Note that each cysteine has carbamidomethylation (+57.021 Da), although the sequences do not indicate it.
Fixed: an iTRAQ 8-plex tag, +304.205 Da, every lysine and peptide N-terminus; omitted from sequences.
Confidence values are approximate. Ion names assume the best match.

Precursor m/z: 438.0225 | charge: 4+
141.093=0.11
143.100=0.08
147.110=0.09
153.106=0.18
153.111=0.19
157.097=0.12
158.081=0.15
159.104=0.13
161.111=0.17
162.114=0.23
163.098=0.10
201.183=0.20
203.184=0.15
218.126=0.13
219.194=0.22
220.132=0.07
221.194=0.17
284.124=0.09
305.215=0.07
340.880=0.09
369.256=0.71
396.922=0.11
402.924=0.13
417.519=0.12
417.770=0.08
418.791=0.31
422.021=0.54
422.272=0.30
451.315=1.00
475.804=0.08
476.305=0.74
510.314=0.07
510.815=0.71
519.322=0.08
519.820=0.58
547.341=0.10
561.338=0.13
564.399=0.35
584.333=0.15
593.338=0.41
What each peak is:
m/z 451.315: y1 +K
m/z 564.399: y2 +I
m/z 369.256: b1++ +K
m/z 418.791: b2++ +V
m/z 476.305: b3++ +D
m/z 519.820: b4++ +S
m/z 593.338: b5++ +M[Oxidation]
m/z 510.815: b4-H2O++
m/z 584.333: b5-H2O++
m/z 422.021: prec-CH4SO++++
m/z 305.215: intact tag
m/z 422.272: prec-CH4SO++++ 13C
Candidate: KVDSM[Oxidation]IK
Match probability: 0.99
Could also be: none close
Mods: oxidation on M5 | Calculated monoisotopic mass: 1748.0634 Da | Matched intensity: 62% | Bonds covered: 6 of 6 | Order not shown by the fragments: none

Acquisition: Sampled organism(s): Phaeodactylum tricornutum. Recorded for this sample: material: cells; fraction: fraction 2. Measured on LTQ Orbitrap Velos.